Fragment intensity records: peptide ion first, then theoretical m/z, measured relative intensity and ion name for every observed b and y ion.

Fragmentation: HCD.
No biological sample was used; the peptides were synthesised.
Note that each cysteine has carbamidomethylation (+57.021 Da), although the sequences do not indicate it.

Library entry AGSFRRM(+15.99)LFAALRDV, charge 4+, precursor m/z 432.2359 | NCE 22
118.086,23 [y1] 129.066,5 [b2] 251.653,8 [y4 2+] 287.171,11 [y5 2+] 361.524,9 [b9 3+] 385.203,7 [b10 3+] 389.214,36 [y3] 468.248,17 [b8 2+] 502.298,68 [y4] 533.293,27 [y13 3+]
536.952,6 [b14 3+] 541.782,71 [b9 2+] 552.300,100 [y14 3+] 573.336,49 [y5] 577.300,94 [b10 2+] 612.819,50 [b11 2+] 644.373,16 [y6] 747.412,22 [b13 2+]

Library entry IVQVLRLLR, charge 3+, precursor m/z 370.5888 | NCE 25
175.119,4 [y1] 213.160,5 [b2] 279.198,1 [y4 2+] 288.203,1 [y2] 335.740,1 [y5 2+] 341.218,1 [b3] 385.274,7 [y6 2+] 401.287,1 [y3] 449.303,100 [y7 2+] 498.837,80 [y8 2+]
557.388,1 [y4] 670.472,1 [y5] 709.472,1 [b6] 769.541,1 [y6] 822.556,1 [b7]

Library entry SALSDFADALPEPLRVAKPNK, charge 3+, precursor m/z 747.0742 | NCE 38
131.081,54 [y2 2+] 147.113,9 [y1] 159.076,63 [b2] 261.156,24 [y2] 272.160,31 [b3] 358.208,100 [y3] 474.219,6 [b5] 486.303,10 [y4] 511.827,19 [y9 2+] 557.341,2 [y5]
621.288,2 [b6] 624.875,60 [y11 2+] 656.409,3 [y6] 681.417,14 [y12 2+] 716.935,15 [y13 2+] 774.449,14 [y14 2+] 809.967,11 [y15 2+] 812.510,3 [y7] 883.502,6 [y16 2+] 925.594,2 [y8]
941.015,4 [y17 2+] 941.507,3 [b18 2+] 984.531,6 [y18 2+] 1022.647,26 [y9] 1151.690,8 [y10] 1248.742,96 [y11] 1361.826,6 [y12] 1432.863,5 [y13] 1547.890,4 [y14]

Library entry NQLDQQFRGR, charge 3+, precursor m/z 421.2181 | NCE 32
175.119,13 [y1] 194.624,2 [y3 2+] 232.140,8 [y2] 243.109,9 [b2] 268.159,6 [y4 2+] 332.188,9 [y5 2+] 356.193,2 [b3] 396.217,74 [y6 2+] 453.731,100 [y7 2+] 510.273,66 [y8 2+]
515.757,4 [b8 2+] 535.310,2 [y4] 544.268,1 [b9 2+] 574.302,7 [y9 2+] 663.369,1 [y5] 791.427,1 [y6]

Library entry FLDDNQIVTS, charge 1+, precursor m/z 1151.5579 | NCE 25
547.309,17 [y5] 605.257,18 [b5] 733.315,72 [b6] 846.399,100 [b7] 891.405,20 [y8] 945.468,95 [b8] 1046.515,34 [b9]

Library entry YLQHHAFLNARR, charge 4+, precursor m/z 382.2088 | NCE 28
175.119,12 [y1] 201.632,1 [y3 2+] 258.654,1 [y4 2+] 277.155,4 [b2] 315.196,5 [y5 2+] 328.854,24 [y8 3+] 340.169,1 [b5 2+] 374.541,54 [y9 3+] 375.688,1 [b6 2+] 388.730,19 [y6 2+]
402.257,1 [y3] 405.213,5 [b3] 417.227,5 [y10 3+] 424.248,57 [y7 2+] 454.922,54 [y11 3+] 492.778,100 [y8 2+] 516.300,3 [y4] 542.272,1 [b4] 561.307,58 [y9 2+] 625.337,7 [y10 2+]
629.384,2 [y5] 776.453,2 [y6] 847.490,2 [y7]

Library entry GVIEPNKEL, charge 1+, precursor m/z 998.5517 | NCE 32
157.097,2 [b2] 270.181,18 [b3] 389.239,26 [y3] 399.224,8 [b4] 496.277,2 [b5] 503.282,8 [y4] 600.335,100 [y5] 610.320,3 [b6] 729.378,9 [y6] 738.414,4 [b7]
842.462,6 [y7] 867.457,19 [b8]

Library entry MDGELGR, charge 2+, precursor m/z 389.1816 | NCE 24
175.119,4 [y1] 232.140,7 [y2] 247.075,22 [b2] 304.096,4 [b3] 345.224,18 [y3] 433.139,1 [b4] 474.267,3 [y4] 531.289,81 [y5] 646.315,100 [y6]

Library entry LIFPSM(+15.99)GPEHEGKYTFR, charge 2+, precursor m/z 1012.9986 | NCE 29
175.119,6 [y1] 227.175,15 [b2] 322.187,4 [y2] 586.298,8 [y4] 734.338,4 [y12 2+] 771.415,9 [y6] 777.854,10 [y13 2+] 826.380,100 [y14 2+] 899.914,64 [y15 2+] 1037.516,9 [y8]
1263.612,10 [y10] 1320.633,14 [y11] 1651.753,12 [y14]

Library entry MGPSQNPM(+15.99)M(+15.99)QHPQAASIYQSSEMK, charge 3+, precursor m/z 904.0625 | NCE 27
147.113,12 [y1] 373.154,5 [b4] 501.213,9 [b5] 615.255,15 [b6] 720.345,18 [y13 2+] 788.875,5 [y14 2+] 872.382,7 [y7] 926.422,5 [y16 2+] 999.940,9 [y17 2+] 1048.466,100 [y18 2+]
1072.498,6 [y9] 1105.487,39 [y19 2+] 1169.517,8 [y20 2+] 1213.033,5 [y21 2+] 1439.683,10 [y13]

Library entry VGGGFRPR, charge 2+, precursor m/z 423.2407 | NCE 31
157.097,29 [b2] 175.119,27 [y1] 214.119,6 [b3] 271.140,2 [b4] 272.172,41 [y2] 288.174,4 [y4 2+] 316.685,4 [y5 2+] 345.196,23 [y6 2+] 373.706,100 [y7 2+] 418.208,4 [b5]
428.273,4 [y3] 574.310,16 [b6] 632.363,4 [y5] 671.362,12 [b7] 689.384,53 [y6] 746.406,68 [y7]

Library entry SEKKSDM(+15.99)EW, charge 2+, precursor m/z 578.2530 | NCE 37
205.097,100 [y1] 217.082,41 [b2] 473.272,20 [b4] 560.304,21 [b5] 675.331,21 [b6] 811.329,20 [y6] 939.424,29 [y7] 951.409,20 [b8]

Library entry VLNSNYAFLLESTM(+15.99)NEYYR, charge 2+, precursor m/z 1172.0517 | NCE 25
175.119,14 [y1] 213.160,4 [b2] 327.203,9 [b3] 338.182,17 [y2] 501.246,20 [y3] 528.278,9 [b5] 630.288,4 [y4] 691.341,21 [b6] 744.331,17 [y5] 762.378,14 [b7]
891.367,16 [y6] 909.446,23 [b8] 992.414,23 [y7] 1022.531,26 [b9] 1065.975,5 [y17 2+] 1079.446,74 [y8] 1135.615,18 [b10] 1208.489,100 [y9] 1264.657,14 [b11] 1321.573,97 [y10]
1434.657,70 [y11] 1581.725,75 [y12] 1652.762,52 [y13] 1815.826,19 [y14]